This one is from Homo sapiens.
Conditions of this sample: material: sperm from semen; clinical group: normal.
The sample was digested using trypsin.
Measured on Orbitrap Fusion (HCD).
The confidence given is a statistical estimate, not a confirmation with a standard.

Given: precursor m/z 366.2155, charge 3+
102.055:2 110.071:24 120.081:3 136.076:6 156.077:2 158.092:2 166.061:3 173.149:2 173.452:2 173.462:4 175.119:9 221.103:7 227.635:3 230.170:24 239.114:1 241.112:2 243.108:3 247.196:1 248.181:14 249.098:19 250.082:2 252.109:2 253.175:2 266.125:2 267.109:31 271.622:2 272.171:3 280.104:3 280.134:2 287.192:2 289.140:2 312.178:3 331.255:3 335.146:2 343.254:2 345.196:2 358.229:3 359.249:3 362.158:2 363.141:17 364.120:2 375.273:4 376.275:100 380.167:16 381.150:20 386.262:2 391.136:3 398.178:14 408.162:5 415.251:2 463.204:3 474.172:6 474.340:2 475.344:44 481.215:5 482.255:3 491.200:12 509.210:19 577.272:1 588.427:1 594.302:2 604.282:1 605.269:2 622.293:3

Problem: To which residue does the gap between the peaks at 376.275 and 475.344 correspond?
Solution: A residue mass of 99.068, that of valine (V), matches the observed gap of 99.069.

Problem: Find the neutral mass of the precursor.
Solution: 1095.625 Da, i.e. (m/z − 1.00728) × 3.

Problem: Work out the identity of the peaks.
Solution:
y1+ +K[TMT6plex] 376.28
y2+ +V 475.34
y3+ +L 588.43
b2+ +EH 267.11
b3+ +N 381.15
b4+ +Q 509.21
b5+ +L 622.29
y1-NH3+ 359.25
b2-H2O+ 249.10
b3-H2O+ 363.14
b4-H2O+ 491.20
b5-H2O+ 604.28
b5-NH3+ 605.27
a1+ 102.06
a2+ 239.11
a4+ 481.22
a5+ 594.30
internal NQ 243.11
internal HN 252.11
internal HNQ 380.17
imm H 110.07
intact tag 230.17

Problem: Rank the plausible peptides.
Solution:
* EHNQLVK[TMT6plex]: firm

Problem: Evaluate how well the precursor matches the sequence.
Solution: Expected m/z 366.2153; deviation +0.7 ppm.